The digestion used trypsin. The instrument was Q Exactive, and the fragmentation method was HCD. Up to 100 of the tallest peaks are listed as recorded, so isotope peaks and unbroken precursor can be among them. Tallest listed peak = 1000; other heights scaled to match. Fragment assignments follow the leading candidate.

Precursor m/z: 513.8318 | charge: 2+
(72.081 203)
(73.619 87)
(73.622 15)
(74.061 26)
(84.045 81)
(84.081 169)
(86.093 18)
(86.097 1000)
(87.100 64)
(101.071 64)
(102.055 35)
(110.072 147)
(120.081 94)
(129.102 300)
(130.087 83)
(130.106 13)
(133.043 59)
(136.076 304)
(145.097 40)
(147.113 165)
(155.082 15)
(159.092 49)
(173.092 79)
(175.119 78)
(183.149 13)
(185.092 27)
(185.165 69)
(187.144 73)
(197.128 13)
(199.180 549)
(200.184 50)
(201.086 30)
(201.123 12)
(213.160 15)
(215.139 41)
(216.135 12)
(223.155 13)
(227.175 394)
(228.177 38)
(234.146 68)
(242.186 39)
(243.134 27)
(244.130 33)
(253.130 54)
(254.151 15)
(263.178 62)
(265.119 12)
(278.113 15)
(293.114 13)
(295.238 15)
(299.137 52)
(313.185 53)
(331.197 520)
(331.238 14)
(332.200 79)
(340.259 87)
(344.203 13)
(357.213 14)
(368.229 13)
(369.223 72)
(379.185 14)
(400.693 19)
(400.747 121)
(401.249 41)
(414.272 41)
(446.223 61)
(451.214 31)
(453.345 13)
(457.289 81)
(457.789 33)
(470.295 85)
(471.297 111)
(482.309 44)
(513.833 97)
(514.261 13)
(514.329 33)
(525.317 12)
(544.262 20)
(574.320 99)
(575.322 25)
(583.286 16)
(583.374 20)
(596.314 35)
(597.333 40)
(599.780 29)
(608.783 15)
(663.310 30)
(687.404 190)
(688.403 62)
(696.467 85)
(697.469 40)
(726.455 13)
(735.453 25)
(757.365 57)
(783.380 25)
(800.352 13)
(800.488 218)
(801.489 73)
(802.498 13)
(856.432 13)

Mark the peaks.
y1+ +K at 147.113 | y2+ +S at 234.146 | y3+ +P at 331.197 | y4+ +D at 446.223 | y5+ +K at 574.320 | y6+ +L at 687.404 | y6++ at 344.203 | y7+ +I at 800.488 | y7++ at 400.747 | y8++ +L at 457.289 | b2+ +LL at 227.175 | b3+ +I at 340.259 | b4+ +L at 453.345 | b6+ +KD at 696.467 | y1-H2O+ at 129.102 | y1-NH3+ at 130.087 | y2-H2O+ at 216.135 | y3-H2O+ at 313.185 | a2+ at 199.180 | prec++ at 513.833 | internal-PS at 185.092 | internal-LK at 242.186 | internal-KD at 244.130 | internal-LKD at 357.213 | internal-ILKD at 470.295 | imm. K-NH3 at 84.081 | imm. L/I at 86.097 | imm. L/I iso1 at 87.100 | y1-H2O+ iso1 at 130.106 | a2+ iso1 at 200.184 | b2+ iso1 at 228.177 | y3+ iso1 at 332.200 | y7++ iso1 at 401.249 | y8++ iso1 at 457.789 | y5+ iso1 at 575.322 | y6+ iso1 at 688.403 | b6+ iso1 at 697.469 | y7+ iso1 at 801.489 | y7+ iso2 at 802.498

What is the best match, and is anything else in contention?
LLILKDPSK - 99%